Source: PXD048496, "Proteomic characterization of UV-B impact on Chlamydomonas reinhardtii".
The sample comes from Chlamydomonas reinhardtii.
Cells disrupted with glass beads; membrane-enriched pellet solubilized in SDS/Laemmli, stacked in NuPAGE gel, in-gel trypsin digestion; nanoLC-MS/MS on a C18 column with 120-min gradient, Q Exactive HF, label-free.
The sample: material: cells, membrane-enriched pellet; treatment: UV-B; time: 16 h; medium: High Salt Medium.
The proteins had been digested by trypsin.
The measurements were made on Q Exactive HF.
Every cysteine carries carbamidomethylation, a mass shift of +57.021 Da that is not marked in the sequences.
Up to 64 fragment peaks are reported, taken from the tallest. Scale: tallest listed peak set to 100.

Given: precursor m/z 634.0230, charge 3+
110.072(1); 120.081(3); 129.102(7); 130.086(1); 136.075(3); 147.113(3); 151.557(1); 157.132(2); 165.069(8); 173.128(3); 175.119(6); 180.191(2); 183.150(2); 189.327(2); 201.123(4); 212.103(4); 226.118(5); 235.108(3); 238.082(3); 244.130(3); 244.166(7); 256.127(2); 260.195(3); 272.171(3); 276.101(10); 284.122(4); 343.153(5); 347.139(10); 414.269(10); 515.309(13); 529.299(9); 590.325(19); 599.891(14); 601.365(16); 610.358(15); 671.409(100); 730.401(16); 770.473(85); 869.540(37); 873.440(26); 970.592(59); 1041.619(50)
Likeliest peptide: M[+15.9949]QAGVDKLATVVGVTIGPK - near certain
Molecular formula: C83H146N22O26S; Precursor mass error: -1.5 ppm; Explained intensity: 70%; Bond coverage: 11 of 18; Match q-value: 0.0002; Measured neutral mass: 1899.047 Da; Residues the ladder does not order: M1-Q2, G4-L8, G13-V14, I16-G17
Fragment matches: 147.113 = y1 +K; 244.166 = y2 +P; 414.269 = y4 +IG; 515.309 = y5 +T; 671.409 = y7 +GV; 770.473 = y8 +V; 869.540 = y9 +V; 970.592 = y10 +T; 1041.619 = y11 +A; 276.101 = b2 +M[+15.9949]Q; 347.139 = b3 +A; 129.102 = y1-H2O; 130.086 = y1-NH3; 212.103 = b2-CH4SO; 173.128 = internal TV-CO; 201.123 = internal TV; 244.130 = internal DK